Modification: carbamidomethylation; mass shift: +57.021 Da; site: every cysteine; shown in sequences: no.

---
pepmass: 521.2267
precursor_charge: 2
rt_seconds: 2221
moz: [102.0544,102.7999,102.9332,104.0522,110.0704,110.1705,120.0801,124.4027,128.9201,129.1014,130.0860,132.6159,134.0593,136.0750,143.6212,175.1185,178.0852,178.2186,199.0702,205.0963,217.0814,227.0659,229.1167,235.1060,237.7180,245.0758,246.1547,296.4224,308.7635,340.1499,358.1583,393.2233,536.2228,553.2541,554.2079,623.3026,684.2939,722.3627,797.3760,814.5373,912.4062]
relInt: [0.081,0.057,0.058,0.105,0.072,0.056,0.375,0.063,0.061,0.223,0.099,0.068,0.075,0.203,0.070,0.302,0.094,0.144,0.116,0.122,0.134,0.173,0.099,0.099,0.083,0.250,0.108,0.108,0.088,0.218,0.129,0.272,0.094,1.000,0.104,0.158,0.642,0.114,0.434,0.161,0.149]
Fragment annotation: y1 175.12 | y2 246.15 | y3 393.22 | y4 553.25 | y5 684.29 | y6 797.38 | y7 912.41 | b2 245.08 | b3 358.16 | y4-NH3 536.22 | b2-H2O 227.07 | b3-H2O 340.15 | a1 102.05 | a2 217.08 | int. DL 229.12 | imm. M 104.05 | imm. F 120.08
Possible peptides: {"EDLMCFAR": "99%"}
Elemental formula: C43H68N12O14S2; Calculated mass: 1040.4419 Da; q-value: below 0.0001; Species: Flavobacterium johnsoniae; Neutral mass: 1040.439 Da

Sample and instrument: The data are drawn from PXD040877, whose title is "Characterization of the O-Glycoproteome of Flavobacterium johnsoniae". Organism: Flavobacterium johnsoniae UW101. The sample: strain: UW101; extract: SDS-PAGE gel bands, trypsin digest. Protein digestion was performed with trypsin. Spectra were acquired on Orbitrap Fusion Lumos.